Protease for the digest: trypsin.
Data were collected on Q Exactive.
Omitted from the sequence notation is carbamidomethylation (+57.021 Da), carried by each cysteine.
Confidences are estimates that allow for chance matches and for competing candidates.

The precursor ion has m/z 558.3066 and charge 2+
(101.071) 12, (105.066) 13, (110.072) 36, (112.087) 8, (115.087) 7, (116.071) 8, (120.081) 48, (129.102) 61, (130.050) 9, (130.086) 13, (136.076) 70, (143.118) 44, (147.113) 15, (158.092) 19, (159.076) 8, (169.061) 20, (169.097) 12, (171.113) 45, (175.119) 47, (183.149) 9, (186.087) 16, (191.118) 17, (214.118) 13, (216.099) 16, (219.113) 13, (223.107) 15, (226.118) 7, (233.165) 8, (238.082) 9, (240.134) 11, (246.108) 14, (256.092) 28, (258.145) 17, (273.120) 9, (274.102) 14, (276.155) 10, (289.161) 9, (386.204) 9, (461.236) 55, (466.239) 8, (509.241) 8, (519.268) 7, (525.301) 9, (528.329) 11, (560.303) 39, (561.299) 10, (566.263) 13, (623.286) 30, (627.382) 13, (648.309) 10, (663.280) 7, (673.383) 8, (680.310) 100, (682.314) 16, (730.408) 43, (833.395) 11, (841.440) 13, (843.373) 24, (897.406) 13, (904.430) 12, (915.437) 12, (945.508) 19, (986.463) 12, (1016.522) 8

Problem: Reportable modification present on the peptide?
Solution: Nope.

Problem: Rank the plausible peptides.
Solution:
1. VASQGLVGQEK, probability 99%

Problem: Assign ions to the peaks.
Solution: 101.07 -> immonium Q; 129.10 -> y1-H2O; 130.09 -> y1-NH3; 143.12 -> a2; 147.11 -> y1; 171.11 -> b2; 240.13 -> b3-H2O; 258.15 -> b3; 273.12 -> int(SQG); 276.16 -> y2; 386.20 -> b4; 461.24 -> y4; 560.30 -> y5; 673.38 -> y6; 730.41 -> y7; 841.44 -> y8-NH3; 945.51 -> y9

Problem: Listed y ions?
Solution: y1, y2, y4, y5, y6, y7 and y9.